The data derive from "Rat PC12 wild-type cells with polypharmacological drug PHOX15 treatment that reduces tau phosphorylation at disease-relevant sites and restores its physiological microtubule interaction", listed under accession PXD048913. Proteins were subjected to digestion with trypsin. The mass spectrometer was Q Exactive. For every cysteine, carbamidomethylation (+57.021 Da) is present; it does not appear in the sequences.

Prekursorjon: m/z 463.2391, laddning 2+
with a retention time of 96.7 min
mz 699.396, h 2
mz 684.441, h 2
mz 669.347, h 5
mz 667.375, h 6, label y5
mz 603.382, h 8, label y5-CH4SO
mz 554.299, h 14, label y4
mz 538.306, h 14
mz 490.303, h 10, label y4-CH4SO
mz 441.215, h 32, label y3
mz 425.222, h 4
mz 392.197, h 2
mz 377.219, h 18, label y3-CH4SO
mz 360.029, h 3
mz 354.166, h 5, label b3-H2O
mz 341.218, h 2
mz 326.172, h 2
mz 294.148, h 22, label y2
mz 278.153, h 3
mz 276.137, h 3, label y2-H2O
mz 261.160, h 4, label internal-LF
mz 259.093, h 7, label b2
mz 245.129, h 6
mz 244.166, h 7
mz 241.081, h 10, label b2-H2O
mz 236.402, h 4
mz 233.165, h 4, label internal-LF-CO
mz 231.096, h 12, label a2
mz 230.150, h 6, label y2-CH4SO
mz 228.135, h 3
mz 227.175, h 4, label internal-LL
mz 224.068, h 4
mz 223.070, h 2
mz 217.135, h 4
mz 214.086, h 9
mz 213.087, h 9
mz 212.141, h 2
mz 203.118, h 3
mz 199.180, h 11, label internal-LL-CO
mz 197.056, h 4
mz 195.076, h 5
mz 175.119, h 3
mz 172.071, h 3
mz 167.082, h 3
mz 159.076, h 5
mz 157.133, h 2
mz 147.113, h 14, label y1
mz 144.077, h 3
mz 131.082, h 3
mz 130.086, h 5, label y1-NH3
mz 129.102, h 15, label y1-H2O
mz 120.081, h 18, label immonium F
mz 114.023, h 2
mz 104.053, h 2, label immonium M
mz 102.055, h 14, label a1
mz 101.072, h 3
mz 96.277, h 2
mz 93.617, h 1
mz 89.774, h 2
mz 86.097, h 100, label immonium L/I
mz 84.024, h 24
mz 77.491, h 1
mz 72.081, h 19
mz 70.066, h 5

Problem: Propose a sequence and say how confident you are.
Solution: EELLFM(+15.99)K
Confidence in the match: 99%

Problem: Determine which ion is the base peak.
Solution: At m/z 86.097 the ion is immonium L/I, which denotes the immonium ion of leucine or isoleucine.